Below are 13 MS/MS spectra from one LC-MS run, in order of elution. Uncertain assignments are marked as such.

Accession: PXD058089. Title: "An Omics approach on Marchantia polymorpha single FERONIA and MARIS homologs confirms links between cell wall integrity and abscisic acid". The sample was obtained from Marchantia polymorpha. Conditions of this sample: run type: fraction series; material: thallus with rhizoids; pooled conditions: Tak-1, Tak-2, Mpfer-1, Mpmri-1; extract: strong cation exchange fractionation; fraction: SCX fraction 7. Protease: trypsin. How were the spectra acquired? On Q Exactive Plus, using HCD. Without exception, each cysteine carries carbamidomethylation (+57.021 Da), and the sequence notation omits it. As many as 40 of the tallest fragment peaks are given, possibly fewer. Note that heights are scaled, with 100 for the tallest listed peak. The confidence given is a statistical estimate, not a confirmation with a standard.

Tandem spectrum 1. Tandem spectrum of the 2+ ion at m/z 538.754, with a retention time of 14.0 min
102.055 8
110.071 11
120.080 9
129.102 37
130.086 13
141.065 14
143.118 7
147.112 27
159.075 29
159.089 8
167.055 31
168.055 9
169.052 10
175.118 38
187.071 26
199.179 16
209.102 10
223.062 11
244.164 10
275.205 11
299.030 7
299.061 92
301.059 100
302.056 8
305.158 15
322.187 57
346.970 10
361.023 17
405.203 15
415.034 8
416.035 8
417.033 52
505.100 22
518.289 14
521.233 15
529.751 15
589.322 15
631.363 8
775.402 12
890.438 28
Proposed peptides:
#1 GEDWNAEKK	0.90
Mods: none
Explained intensity: 27%
Residues whose order the peaks leave open: G1-E2, N5-E7
Peak annotations:
102.055 → imm. E
129.102 → y1-H2O
130.086 → y1-NH3
147.112 → y1
159.075 → a2
159.089 → imm. W
187.071 → b2
275.205 → y2
529.751 → precursor-H2O 2+
589.322 → y5
775.402 → y6
890.438 → y7

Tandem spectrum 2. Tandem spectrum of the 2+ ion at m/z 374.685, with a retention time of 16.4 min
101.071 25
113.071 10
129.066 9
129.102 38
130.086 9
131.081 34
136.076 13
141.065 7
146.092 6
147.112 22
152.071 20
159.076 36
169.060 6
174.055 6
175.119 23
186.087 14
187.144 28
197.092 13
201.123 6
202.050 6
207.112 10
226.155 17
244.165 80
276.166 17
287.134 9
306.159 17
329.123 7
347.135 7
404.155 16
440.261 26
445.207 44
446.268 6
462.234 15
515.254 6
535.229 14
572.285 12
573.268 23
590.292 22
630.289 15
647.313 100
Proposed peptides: unknown

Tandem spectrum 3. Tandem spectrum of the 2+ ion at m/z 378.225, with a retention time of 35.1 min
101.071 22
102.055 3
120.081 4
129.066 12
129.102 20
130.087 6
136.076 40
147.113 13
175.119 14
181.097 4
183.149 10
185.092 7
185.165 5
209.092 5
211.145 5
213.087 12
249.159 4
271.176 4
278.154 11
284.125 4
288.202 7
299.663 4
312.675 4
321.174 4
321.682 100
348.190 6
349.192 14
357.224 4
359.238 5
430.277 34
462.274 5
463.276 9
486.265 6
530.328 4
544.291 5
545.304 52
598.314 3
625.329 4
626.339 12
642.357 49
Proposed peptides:
#1 IPDAALR	0.99
Mods: none
Explained intensity: 58%
Residues whose order the peaks leave open: none
Peak annotations:
175.119 → y1
183.149 → a2
185.092 → int(PD-CO)
211.145 → b2
213.087 → int(PD)
271.176 → y2-NH3
284.125 → int(PDA)
288.202 → y2
312.675 → y6-H2O 2+
321.682 → y6 2+
359.238 → y3
430.277 → y4
545.304 → y5
625.329 → y6-NH3
642.357 → y6

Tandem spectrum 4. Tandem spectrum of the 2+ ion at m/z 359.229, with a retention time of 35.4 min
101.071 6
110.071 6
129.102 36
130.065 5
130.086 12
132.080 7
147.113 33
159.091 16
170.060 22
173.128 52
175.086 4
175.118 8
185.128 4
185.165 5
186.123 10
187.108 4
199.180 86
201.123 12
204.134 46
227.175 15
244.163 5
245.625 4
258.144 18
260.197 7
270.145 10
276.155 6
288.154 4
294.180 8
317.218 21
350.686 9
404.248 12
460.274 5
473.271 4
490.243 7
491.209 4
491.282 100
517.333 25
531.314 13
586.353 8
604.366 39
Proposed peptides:
#1 LLSSLGK	0.85
#2 IISSLGK	0.05
#3 LISSLGK	0.05
Mods: none
Explained intensity: 75%
Residues whose order the peaks leave open: none
Peak annotations, assuming the first:
129.102 → y1-H2O
130.086 → y1-NH3
147.113 → y1
173.128 → int(LS-CO)
186.123 → y2-H2O
187.108 → y2-NH3
199.180 → a2
201.123 → int(LS)
204.134 → y2
227.175 → b2
258.144 → int(SLG)
270.145 → int(LSS-H2O)
288.154 → int(LSS)
317.218 → y3
404.248 → y4
473.271 → y5-H2O
491.282 → y5
586.353 → y6-H2O
604.366 → y6

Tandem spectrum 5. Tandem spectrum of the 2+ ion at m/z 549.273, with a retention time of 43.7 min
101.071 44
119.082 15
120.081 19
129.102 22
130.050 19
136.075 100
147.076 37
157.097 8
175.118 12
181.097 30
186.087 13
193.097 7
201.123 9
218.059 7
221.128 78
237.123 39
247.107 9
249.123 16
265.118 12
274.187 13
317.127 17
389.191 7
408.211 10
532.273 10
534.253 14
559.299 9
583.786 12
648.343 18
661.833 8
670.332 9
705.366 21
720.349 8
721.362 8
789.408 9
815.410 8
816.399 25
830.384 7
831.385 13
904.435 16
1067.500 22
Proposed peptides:
#1 TFSGGWRMR	0.35
#2 none of these	0.65
Peak annotations:
120.081 → imm. F
175.118 → y1
221.128 → a2
249.123 → b2
648.343 → y4
705.366 → y5

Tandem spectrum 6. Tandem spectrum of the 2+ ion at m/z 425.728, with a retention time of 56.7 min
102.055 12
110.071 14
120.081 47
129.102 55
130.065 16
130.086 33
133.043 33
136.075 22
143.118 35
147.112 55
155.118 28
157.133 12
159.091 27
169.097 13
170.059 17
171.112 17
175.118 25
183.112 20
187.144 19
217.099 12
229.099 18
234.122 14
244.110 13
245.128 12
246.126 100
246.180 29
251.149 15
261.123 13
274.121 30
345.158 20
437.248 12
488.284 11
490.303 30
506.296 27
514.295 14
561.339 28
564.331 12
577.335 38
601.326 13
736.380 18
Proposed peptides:
#1 CISLTTR	0.35
#2 none of these	0.65
Peak annotations:
133.043 → a1
175.118 → y1
246.126 → a2
274.121 → b2
490.303 → y4
577.335 → y5

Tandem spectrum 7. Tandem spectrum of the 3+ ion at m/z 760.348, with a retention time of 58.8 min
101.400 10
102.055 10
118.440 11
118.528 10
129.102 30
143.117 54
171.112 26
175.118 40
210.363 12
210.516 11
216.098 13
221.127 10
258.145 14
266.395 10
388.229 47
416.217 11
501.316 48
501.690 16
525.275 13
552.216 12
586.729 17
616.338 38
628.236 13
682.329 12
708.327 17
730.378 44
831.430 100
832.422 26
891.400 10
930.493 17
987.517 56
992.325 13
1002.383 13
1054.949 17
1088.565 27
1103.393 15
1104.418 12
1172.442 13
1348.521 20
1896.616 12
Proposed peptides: no peptide assigned

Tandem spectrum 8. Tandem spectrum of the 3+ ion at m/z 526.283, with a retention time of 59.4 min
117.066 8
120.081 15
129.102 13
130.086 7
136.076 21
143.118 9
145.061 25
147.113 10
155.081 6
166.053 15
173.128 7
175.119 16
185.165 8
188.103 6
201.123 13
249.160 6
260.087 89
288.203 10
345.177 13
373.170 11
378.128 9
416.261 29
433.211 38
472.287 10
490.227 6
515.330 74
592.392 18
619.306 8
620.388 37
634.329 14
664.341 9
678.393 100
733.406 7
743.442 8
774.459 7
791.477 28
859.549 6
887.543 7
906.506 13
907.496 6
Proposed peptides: unassigned

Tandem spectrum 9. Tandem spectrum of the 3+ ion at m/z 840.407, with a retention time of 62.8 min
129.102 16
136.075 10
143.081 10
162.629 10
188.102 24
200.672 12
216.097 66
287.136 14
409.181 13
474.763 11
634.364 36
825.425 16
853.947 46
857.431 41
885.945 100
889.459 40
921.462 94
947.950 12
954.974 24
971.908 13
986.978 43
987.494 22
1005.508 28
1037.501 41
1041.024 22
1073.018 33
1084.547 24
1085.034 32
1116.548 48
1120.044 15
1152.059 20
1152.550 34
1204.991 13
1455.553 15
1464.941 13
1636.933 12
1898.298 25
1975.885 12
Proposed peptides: not identified

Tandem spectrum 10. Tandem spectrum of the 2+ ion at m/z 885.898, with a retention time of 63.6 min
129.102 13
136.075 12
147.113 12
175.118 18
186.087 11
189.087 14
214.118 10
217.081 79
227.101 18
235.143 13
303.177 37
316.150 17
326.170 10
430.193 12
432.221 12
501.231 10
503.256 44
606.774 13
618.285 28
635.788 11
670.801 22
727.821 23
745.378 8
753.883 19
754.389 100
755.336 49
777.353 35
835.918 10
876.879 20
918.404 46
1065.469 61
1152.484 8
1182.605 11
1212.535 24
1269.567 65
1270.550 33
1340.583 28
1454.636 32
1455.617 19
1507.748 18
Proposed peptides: no peptide assigned

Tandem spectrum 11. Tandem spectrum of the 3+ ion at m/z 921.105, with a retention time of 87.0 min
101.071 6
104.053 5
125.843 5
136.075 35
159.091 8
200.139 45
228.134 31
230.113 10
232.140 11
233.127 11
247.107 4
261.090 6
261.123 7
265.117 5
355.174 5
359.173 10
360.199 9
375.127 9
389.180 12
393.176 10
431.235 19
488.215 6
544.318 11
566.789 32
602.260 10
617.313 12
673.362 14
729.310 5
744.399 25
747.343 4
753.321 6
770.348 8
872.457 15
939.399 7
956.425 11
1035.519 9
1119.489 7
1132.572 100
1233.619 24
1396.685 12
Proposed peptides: not identified

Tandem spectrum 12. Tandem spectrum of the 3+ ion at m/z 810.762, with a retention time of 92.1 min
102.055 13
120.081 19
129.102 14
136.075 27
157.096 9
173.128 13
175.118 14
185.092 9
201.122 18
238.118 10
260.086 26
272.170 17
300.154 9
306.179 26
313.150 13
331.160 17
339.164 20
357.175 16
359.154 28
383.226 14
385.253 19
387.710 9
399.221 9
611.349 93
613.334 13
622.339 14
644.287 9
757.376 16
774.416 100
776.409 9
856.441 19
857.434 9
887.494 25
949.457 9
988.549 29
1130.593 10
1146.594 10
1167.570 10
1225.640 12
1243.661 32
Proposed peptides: not identified

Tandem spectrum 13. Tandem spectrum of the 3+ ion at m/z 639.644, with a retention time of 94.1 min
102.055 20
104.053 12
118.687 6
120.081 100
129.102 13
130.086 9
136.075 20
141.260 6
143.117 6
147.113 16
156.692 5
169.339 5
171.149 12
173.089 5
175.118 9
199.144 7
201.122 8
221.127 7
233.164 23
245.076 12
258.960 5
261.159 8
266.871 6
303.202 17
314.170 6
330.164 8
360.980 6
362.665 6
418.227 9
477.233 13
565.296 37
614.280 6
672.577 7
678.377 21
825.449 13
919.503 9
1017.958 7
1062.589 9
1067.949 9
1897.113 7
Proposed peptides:
#1 FITDLEEDEFLFDGVK	0.99
Mods: none
Explained intensity: 62%
Residues whose order the peaks leave open: F1-I2, T3-D4, L5-E9, G14-V15
Peak annotations:
102.055 → imm. E
120.081 → imm. F
129.102 → y1-H2O
130.086 → y1-NH3
147.113 → y1
233.164 → a2
245.076 → int(ED)
261.159 → b2
303.202 → y3
330.164 → int(ITD)
418.227 → y4
477.233 → b4
565.296 → y5
678.377 → y6
825.449 → y7